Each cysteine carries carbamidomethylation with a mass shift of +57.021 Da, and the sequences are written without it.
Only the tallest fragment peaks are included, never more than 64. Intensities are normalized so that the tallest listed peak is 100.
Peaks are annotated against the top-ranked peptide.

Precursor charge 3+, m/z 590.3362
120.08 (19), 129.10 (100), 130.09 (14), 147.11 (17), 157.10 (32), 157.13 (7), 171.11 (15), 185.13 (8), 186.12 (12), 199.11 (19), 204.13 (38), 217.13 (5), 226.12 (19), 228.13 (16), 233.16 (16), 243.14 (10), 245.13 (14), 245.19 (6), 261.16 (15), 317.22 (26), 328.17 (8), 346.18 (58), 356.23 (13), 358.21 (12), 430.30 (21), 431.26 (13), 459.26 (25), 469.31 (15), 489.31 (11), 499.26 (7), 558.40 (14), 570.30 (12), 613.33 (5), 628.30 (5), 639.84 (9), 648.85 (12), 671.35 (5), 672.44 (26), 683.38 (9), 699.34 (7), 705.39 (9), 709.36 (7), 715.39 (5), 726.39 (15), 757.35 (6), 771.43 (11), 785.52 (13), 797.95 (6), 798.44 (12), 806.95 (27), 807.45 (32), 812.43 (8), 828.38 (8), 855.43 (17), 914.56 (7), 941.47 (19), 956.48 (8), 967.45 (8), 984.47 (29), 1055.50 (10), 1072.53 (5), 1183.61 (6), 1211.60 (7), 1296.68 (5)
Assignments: a1 129.10 | y1-NH3 130.09 | y1 147.11 | b1 157.10 | internal-AI-CO 157.13 | internal-LG 171.11 | internal-AI 185.13 | y2-H2O 186.12 | y2 204.13 | b2 228.13 | internal-NK 243.14 | y3 317.22 | internal-LNK 356.23 | y4 430.30 | internal-LNKL 469.31 | internal-IRND 499.26 | y5 558.40 | y6 672.44 | b6-NH3 709.36 | b6 726.39 | y13^2+ 771.43 | y7 785.52 | y14-H2O^2+ 797.95 | y14-NH3^2+ 798.44 | y14^2+ 806.95 | y14^2+ iso1 807.45 | b7 855.43 | y8 914.56 | a8 956.48 | b8-NH3 967.45 | b8 984.47 | a10 1183.61 | b10 1211.60
Peptide call: [+43.0058]-LAIRNDEELNKLLGK (confidence 99%)
Formula: C76H133N23O25 | Backbone bonds with an ion: 11 of 14 | Measured neutral mass: 1767.987 Da | Residues whose order the peaks leave open: I3-D6

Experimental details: Taxonomy: Homo sapiens. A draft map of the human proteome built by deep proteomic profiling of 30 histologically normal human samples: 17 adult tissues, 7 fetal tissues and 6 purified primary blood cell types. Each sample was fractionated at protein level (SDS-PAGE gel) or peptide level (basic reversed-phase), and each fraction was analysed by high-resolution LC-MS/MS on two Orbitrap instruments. The sample: clinical group: histologically normal; time: adult; material: natural killer cells; extract: basic reversed-phase peptide fractionation; method: basic reversed-phase fractionation, LTQ Orbitrap Elite; fraction: 15. Fragmentation was done with HCD.